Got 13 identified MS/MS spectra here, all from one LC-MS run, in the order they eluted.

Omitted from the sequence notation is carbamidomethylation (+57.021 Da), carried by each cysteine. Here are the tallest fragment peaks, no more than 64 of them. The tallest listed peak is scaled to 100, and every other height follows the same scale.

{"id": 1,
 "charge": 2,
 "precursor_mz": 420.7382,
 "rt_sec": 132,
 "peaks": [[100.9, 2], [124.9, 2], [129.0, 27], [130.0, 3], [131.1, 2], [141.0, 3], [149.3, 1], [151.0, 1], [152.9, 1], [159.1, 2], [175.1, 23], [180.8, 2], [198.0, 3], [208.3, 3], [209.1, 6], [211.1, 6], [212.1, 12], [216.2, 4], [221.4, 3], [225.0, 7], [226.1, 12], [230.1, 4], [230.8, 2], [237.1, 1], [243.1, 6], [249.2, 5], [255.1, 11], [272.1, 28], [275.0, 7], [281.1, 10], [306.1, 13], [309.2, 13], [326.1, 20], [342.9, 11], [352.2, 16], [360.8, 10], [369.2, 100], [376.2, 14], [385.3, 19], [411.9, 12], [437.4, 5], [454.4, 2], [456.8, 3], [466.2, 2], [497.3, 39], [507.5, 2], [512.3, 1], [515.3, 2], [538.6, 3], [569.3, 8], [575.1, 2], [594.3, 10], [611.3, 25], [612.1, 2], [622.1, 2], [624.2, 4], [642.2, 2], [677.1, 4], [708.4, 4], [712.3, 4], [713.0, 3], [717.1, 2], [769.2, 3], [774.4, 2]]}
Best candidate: AGTNKPPR
How sure: very high
Calculated monoisotopic mass: 839.4613 Da
Error: +0.6 ppm
Explained intensity: 69%
Fragment assignments:
- 129.0: b(2)
- 175.1: y(1)
- 212.1: b(3)-H2O
- 230.1: b(3)
- 249.2: y(4)²⁺
- 255.1: y(2)-NH3
- 272.1: y(2)
- 306.1: y(5)²⁺
- 326.1: b(4)-H2O
- 352.2: y(3)-NH3
- 369.2: y(3)
- 376.2: y(7)-H2O²⁺
- 385.3: y(7)²⁺
- 411.9: precursor-H2O²⁺
- 497.3: y(4)
- 569.3: b(6)
- 594.3: y(5)-NH3
- 611.3: y(5)
- 612.1: y(5) isotope
- 712.3: y(6)

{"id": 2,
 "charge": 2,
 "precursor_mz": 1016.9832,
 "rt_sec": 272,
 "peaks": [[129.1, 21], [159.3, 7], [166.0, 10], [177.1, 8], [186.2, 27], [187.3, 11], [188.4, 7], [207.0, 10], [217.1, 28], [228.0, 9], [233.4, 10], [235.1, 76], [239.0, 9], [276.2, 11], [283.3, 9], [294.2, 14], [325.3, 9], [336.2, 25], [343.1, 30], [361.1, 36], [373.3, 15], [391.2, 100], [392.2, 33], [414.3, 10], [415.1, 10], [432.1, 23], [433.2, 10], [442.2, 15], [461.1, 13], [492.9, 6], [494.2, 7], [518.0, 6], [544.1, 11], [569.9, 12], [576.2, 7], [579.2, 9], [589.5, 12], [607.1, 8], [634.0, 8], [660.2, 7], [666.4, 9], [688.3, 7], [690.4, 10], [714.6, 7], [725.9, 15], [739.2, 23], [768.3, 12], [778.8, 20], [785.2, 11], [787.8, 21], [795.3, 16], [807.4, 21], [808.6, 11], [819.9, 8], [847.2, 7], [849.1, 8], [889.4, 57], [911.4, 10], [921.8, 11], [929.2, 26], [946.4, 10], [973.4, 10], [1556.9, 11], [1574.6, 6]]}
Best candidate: STGDVPHTSATGDSGSGKPFK
How sure: high
Calculated monoisotopic mass: 2031.9498 Da
Error: +1.0 ppm
Explained intensity: 35%
Fragment assignments:
- 129.1: y(1)-H2O
- 228.0: b(3)-H2O
- 276.2: y(2)-H2O
- 294.2: y(2)
- 343.1: b(4)-H2O
- 361.1: b(4)
- 391.2: y(3)
- 392.2: y(3) isotope
- 432.1: a(5)
- 442.2: b(5)-H2O
- 787.8: y(16)²⁺
- 795.3: b(8)
- 807.4: y(8)
- 973.4: y(20)²⁺

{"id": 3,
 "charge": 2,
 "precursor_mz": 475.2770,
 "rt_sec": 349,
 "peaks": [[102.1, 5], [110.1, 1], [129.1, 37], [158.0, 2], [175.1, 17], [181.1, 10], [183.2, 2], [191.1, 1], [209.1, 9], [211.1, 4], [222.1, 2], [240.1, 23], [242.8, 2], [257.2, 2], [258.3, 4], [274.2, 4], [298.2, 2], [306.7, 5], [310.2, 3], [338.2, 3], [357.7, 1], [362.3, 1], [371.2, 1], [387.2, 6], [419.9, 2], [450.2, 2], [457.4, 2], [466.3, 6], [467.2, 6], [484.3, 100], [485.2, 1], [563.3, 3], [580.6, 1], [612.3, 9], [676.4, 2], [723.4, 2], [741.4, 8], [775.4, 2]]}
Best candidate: (-17.03)-QPEKPLVR
How sure: very high
Calculated monoisotopic mass: 948.5393 Da
Error: +0.2 ppm
Explained intensity: 65%
Fragment assignments:
- 175.1: y(1)
- 181.1: a(2)
- 209.1: b(2)
- 274.2: y(2)
- 306.7: y(5)²⁺
- 310.2: a(3)
- 338.2: b(3)
- 387.2: y(3)
- 466.3: b(4)
- 484.3: y(4)
- 485.2: y(4) isotope
- 563.3: b(5)
- 612.3: y(5)
- 676.4: b(6)
- 741.4: y(6)
- 775.4: b(7)

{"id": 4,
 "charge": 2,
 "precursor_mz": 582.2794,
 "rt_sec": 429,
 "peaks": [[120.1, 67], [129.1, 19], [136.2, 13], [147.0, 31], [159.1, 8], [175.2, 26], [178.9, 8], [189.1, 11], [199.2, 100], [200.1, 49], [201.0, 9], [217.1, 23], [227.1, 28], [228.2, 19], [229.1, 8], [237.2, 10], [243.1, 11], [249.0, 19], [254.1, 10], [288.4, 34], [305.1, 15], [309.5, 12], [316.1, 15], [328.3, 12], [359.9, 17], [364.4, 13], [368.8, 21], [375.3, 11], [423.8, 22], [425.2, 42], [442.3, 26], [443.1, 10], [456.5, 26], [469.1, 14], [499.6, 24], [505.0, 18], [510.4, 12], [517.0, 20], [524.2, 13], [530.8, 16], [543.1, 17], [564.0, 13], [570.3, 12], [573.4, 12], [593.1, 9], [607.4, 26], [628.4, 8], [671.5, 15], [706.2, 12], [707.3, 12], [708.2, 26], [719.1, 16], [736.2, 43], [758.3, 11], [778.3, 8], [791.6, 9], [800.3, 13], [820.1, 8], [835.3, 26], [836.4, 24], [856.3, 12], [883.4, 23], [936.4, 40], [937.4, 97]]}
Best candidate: TDFEM(+15.99)VHLR
How sure: very high
Calculated monoisotopic mass: 1162.5441 Da
Error: +0.1 ppm
Explained intensity: 27%
Fragment assignments:
- 120.1: imm F
- 175.2: y(1)
- 189.1: a(2)
- 199.2: b(2)-H2O
- 217.1: b(2)
- 288.4: y(2)
- 364.4: b(3)
- 425.2: y(3)
- 524.2: y(4)
- 573.4: precursor-H2O²⁺
- 671.5: y(5)
- 800.3: y(6)

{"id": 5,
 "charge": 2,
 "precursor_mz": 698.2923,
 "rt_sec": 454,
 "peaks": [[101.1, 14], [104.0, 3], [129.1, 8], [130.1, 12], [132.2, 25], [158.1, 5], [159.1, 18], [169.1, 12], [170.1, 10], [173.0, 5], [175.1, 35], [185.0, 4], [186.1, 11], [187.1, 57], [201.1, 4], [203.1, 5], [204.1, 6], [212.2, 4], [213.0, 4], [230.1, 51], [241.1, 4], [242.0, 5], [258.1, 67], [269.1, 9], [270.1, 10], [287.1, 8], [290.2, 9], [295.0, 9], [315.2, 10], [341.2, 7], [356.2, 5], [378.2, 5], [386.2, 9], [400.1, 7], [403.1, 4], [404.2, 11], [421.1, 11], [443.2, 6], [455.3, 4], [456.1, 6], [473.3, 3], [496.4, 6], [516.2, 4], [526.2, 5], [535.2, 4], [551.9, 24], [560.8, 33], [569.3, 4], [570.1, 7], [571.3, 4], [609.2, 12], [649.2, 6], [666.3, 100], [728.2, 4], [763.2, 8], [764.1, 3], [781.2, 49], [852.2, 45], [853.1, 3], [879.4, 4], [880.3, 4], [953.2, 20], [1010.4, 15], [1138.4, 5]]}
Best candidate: AWQGTADGGMMDR
How sure: very high
Calculated monoisotopic mass: 1394.5707 Da
Error: -0.5 ppm
Explained intensity: 62%
Fragment assignments:
- 104.0: imm M
- 158.1: y(1)-NH3
- 159.1: imm W
- 175.1: y(1)
- 230.1: a(2)
- 241.1: b(2)-NH3
- 258.1: b(2)
- 290.2: y(2)
- 386.2: b(3)
- 403.1: y(3)-H2O
- 404.2: y(3)-NH3
- 421.1: y(3)
- 443.2: b(4)
- 516.2: a(5)
- 526.2: b(5)-H2O
- 535.2: y(4)-NH3
- 560.8: y(11)-H2O²⁺
- 609.2: y(5)
- 649.2: y(6)-NH3
- 666.3: y(6)
- 763.2: y(7)-H2O
- 781.2: y(7)
- 852.2: y(8)
- 853.1: y(8) isotope
- 953.2: y(9)
- 1010.4: y(10)
- 1138.4: y(11)

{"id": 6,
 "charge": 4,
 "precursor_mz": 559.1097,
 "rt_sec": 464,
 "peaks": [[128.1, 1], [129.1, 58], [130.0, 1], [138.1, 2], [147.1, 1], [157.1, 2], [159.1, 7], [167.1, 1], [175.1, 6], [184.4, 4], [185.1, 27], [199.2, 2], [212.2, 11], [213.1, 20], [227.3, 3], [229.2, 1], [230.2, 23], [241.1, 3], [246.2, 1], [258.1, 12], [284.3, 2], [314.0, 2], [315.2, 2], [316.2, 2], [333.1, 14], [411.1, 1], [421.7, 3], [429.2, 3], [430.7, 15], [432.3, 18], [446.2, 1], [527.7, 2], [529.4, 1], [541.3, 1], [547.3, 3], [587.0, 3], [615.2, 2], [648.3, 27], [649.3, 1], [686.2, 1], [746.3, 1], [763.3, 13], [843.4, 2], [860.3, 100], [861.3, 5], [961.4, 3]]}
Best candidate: M(+15.99)RPGGALLALLASLLLLLLLR
How sure: high
Calculated monoisotopic mass: 2232.4120 Da
Error: -1.0 ppm
Explained intensity: 29%
Fragment assignments:
- 157.1: y(1)-H2O
- 175.1: y(1)
- 258.1: b(5)²⁺ or y(4)²⁺
- 527.7: y(9)²⁺
- 860.3: y(16)²⁺

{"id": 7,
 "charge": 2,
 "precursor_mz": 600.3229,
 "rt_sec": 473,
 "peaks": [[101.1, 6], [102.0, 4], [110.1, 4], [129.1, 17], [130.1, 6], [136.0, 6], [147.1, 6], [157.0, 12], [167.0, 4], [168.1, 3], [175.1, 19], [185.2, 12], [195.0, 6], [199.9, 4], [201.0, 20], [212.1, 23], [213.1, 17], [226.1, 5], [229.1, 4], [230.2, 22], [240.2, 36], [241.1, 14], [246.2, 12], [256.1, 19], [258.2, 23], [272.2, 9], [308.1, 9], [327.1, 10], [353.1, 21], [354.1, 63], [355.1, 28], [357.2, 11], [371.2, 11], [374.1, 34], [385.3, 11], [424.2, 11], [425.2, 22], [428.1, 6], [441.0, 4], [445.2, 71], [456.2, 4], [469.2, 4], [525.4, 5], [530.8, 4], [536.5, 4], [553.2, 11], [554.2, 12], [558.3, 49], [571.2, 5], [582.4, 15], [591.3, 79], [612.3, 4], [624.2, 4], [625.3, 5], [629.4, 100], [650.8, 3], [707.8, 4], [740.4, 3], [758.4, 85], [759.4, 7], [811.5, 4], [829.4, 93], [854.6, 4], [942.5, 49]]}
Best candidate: QELAEAIAAQR
How sure: high
Calculated monoisotopic mass: 1198.6306 Da
Error: +0.5 ppm
Explained intensity: 71%
Fragment assignments:
- 101.1: a(1)
- 157.0: y(1)-H2O
- 175.1: y(1)
- 230.2: a(2)
- 258.2: b(2)
- 353.1: b(3)-H2O
- 354.1: b(3)-NH3
- 357.2: y(3)-NH3
- 371.2: b(3)
- 374.1: y(3)
- 424.2: b(4)-H2O
- 425.2: b(4)-NH3
- 445.2: y(4)
- 536.5: y(10)²⁺
- 553.2: b(5)-H2O
- 554.2: b(5)-NH3
- 558.3: y(5)
- 571.2: b(5)
- 591.3: precursor-H2O²⁺
- 612.3: y(6)-NH3
- 625.3: b(6)-NH3
- 629.4: y(6)
- 740.4: y(7)-H2O
- 758.4: y(7)
- 759.4: y(7) isotope
- 811.5: y(8)-H2O
- 829.4: y(8)
- 942.5: y(9)

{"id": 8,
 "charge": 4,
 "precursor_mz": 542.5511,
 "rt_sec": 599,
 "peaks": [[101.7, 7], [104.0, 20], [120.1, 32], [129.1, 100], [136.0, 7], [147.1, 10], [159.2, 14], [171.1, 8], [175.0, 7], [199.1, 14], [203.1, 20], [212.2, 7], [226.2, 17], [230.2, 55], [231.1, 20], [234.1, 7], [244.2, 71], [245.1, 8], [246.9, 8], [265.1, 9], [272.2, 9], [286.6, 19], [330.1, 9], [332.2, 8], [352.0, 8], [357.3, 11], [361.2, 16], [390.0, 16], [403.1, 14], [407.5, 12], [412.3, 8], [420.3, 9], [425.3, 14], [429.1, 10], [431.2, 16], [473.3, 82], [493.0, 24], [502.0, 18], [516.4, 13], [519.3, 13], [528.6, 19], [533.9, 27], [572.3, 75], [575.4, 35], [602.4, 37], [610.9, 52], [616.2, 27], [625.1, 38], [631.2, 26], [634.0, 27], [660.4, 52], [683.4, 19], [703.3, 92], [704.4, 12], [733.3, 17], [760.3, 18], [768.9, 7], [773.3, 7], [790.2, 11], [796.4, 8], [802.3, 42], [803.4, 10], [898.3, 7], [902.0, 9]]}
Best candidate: EYKIDEKNFVVVMVTKPK
How sure: very high
Calculated monoisotopic mass: 2166.1759 Da
Error: -0.3 ppm
Explained intensity: 53%
Fragment assignments:
- 104.0: imm M
- 120.1: imm F
- 129.1: y(1)-H2O
- 136.0: imm Y
- 147.1: y(1)
- 244.2: y(2)
- 265.1: a(2)
- 286.6: y(5)²⁺
- 352.0: y(6)²⁺
- 390.0: b(9)³⁺ or b(6)²⁺
- 403.1: b(3)-H2O
- 473.3: y(4)
- 572.3: y(5)
- 575.4: b(9)-H2O²⁺
- 631.2: b(5)-H2O or y(11)²⁺
- 634.0: b(10)²⁺
- 683.4: b(11)²⁺
- 703.3: y(6)
- 704.4: y(6) isotope
- 733.3: b(12)²⁺
- 760.3: b(6)-H2O or y(13)²⁺
- 802.3: y(7)
- 803.4: y(7) isotope
- 898.3: b(15)²⁺

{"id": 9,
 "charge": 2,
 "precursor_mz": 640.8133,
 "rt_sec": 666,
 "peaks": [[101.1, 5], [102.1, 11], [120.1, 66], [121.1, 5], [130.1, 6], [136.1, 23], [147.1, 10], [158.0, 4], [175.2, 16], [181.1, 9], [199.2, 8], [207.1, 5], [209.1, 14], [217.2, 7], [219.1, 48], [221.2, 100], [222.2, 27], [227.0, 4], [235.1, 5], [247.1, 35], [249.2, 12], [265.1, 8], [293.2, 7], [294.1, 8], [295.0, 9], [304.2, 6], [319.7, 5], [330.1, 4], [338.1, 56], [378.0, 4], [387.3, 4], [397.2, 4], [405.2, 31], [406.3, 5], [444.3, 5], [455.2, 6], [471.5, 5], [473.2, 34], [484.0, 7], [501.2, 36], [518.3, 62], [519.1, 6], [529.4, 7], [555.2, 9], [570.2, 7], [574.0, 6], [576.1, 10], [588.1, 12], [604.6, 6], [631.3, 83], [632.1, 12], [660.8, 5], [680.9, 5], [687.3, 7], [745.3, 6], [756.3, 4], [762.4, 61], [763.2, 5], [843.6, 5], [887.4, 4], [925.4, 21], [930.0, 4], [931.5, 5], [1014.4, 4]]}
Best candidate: EPEYMLLTER
How sure: very high
Calculated monoisotopic mass: 1279.6118 Da
Error: +0.2 ppm
Explained intensity: 43%
Fragment assignments:
- 102.1: a(1)
- 136.1: imm Y
- 158.0: y(1)-NH3
- 175.2: y(1)
- 199.2: a(2)
- 209.1: b(2)-H2O
- 227.0: b(2)
- 304.2: y(2)
- 338.1: b(3)-H2O
- 387.3: y(3)-H2O
- 405.2: y(3)
- 406.3: y(3) isotope
- 501.2: b(4)-H2O
- 518.3: y(4)
- 631.3: y(5)
- 762.4: y(6)
- 925.4: y(7)

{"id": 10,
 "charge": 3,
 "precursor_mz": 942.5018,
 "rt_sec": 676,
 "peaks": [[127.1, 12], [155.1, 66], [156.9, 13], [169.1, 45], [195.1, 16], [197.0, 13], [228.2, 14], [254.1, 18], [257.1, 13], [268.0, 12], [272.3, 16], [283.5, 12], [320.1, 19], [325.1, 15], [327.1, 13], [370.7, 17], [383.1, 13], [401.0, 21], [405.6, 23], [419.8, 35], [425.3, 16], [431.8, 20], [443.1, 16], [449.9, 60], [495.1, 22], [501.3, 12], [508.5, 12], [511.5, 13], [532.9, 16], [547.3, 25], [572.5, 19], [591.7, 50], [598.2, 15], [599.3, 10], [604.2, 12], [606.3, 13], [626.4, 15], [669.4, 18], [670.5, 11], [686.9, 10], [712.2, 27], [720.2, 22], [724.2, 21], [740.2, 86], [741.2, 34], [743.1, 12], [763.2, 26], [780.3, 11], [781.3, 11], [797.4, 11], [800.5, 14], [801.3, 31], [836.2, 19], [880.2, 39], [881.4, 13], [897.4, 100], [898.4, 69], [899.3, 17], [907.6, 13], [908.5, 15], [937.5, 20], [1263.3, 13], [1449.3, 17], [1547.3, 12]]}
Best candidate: KAVQGGGAAPVVGAVQGPVPGMPPMTQAPR
How sure: high
Calculated monoisotopic mass: 2824.4840 Da
Error: -0.2 ppm
Explained intensity: 37%
Fragment assignments:
- 254.1: y(2)-H2O
- 272.3: y(2)
- 325.1: y(3)-H2O
- 370.7: b(9)²⁺
- 401.0: y(7)²⁺
- 572.5: y(5)
- 591.7: y(11)²⁺
- 598.2: b(7)
- 669.4: b(8)
- 686.9: b(16)-H2O²⁺
- 724.2: b(17)²⁺
- 740.2: b(9)
- 741.2: b(9) isotope
- 800.5: y(7)
- 897.4: y(8)
- 898.4: y(8) isotope
- 908.5: a(11)

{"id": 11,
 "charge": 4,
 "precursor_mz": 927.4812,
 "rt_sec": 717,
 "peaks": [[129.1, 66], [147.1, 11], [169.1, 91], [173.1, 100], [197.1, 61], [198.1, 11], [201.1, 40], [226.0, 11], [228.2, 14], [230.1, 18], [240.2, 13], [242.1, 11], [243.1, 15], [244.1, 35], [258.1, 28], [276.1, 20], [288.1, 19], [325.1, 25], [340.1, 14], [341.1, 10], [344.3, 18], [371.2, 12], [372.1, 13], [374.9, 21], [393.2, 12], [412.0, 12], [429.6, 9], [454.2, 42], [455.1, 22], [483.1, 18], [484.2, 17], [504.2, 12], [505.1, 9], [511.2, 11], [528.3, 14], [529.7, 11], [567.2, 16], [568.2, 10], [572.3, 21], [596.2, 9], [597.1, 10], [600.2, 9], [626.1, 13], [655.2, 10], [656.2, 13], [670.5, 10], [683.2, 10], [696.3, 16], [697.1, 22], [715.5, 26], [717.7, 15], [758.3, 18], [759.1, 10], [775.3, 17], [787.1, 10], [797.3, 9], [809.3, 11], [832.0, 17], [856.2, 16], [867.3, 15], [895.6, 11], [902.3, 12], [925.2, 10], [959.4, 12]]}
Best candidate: TVSAAAAEKEPVPVPVQEIEIDSTTELGGRQEVEK
How sure: high
Calculated monoisotopic mass: 3705.8949 Da
Error: +0.2 ppm
Explained intensity: 28%
Fragment assignments:
- 129.1: y(1)-H2O
- 147.1: y(1)
- 173.1: a(2)
- 201.1: b(2)
- 258.1: y(2)-H2O
- 276.1: y(2)
- 288.1: b(3)
- 504.2: y(4)
- 528.3: b(11)²⁺
- 572.3: b(7)
- 902.3: y(8)

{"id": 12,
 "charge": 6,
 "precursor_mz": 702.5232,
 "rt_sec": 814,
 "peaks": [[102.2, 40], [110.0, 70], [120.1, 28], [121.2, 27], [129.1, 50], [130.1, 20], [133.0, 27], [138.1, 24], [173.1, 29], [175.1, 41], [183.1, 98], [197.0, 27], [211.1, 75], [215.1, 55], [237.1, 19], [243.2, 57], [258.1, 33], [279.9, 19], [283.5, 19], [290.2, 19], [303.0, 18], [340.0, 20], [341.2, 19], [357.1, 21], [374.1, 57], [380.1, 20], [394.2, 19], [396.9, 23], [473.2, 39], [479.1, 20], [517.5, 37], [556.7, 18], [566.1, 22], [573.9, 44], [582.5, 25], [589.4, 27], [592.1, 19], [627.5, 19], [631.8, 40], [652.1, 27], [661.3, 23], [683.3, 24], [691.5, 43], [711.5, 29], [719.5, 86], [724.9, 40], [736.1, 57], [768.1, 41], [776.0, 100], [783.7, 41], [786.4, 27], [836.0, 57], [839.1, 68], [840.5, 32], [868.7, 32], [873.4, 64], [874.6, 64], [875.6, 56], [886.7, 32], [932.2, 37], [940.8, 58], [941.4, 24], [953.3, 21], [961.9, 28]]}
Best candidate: PLELELCPGRWVGGQHPCFIIAEIGQNHQGDLDVAKR
How sure: high
Calculated monoisotopic mass: 4209.1000 Da
Error: -1.1 ppm
Explained intensity: 31%
Fragment assignments:
- 110.0: imm H
- 120.1: imm F
- 175.1: y(1)
- 183.1: a(2)
- 211.1: b(2)
- 340.0: b(3)
- 374.1: y(3)
- 473.2: y(4)
- 683.3: y(6)-H2O
- 719.5: y(13)²⁺
- 776.0: y(14)²⁺
- 840.5: y(15)²⁺ or y(22)³⁺
- 873.4: y(8)

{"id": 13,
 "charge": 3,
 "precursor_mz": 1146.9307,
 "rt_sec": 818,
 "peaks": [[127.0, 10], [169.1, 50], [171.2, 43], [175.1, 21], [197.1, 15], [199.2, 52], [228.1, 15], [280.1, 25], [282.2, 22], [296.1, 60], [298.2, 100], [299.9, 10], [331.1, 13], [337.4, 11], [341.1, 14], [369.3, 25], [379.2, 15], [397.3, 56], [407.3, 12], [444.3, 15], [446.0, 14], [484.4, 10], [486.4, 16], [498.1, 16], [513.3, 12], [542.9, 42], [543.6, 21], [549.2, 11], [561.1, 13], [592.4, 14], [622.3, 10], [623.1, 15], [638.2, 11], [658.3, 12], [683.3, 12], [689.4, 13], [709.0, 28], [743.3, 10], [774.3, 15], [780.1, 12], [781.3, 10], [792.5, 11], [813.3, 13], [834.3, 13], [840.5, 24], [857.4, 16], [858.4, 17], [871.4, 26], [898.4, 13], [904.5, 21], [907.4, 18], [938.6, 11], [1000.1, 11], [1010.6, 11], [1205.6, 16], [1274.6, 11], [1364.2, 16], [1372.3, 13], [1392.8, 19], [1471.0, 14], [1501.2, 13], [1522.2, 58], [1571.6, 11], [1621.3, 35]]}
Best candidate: TPVVTGTGPNFSLGELQGHLAYDLNPASTGLRR
How sure: high
Calculated monoisotopic mass: 3437.7692 Da
Error: +0.3 ppm
Explained intensity: 51%
Fragment assignments:
- 171.2: a(2)
- 175.1: y(1)
- 199.2: b(2)
- 280.1: b(3)-H2O
- 298.2: b(3)
- 331.1: y(2)
- 369.3: a(4)
- 379.2: b(4)-H2O
- 397.3: b(4)
- 444.3: y(3)
- 486.4: y(9)²⁺
- 498.1: b(5)
- 542.9: y(10)²⁺
- 638.2: b(7)-H2O
- 689.4: y(6)
- 743.3: y(7)-NH3
- 792.5: b(9)-H2O
- 840.5: y(8)-NH3
- 857.4: y(8)
- 871.4: y(16)²⁺ or y(24)-H2O³⁺
- 907.4: b(10)-NH3
- 1522.2: y(29)²⁺
- 1571.6: y(30)²⁺
- 1621.3: y(31)²⁺

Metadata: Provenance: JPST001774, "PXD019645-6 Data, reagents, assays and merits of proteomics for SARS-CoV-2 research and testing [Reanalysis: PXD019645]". The data also support Vero E6 genome annotation and spectral libraries for DIA and PRM assays of viral proteins. For digestion, trypsin was used. Spectrometer: Orbitrap Fusion Lumos. Fragments were measured at unit resolution, so match them within 0.5 m/z.